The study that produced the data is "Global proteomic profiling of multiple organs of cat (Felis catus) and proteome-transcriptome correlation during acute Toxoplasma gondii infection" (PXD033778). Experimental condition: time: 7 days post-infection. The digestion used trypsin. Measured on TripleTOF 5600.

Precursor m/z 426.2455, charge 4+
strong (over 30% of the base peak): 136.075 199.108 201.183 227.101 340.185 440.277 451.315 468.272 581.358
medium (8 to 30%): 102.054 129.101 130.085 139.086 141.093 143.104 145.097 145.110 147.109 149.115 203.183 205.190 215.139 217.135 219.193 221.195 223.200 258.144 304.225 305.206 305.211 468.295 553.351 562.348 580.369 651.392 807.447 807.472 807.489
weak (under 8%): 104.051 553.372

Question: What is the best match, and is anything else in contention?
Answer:
- (itraq8)-YLPELMAEK(itraq8) [almost certain, 99%]

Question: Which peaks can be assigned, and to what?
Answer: 102.054 [Imm-E] | 104.051 [Imm-M] | 136.075 [Imm-Y] | 305.211 [whole tag] | 340.185 [int. LPE] | 440.277 [a1] | 451.315 [y1] | 468.272 [b1] | 553.351 [a2] | 562.348 [y2-H2O] | 581.358 [b2] | 651.392 [y3] | 807.447 [b4]

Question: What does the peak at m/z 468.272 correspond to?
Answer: The peak at m/z 468.272 comes from b1, that is, the first residue (Y), charge 1+.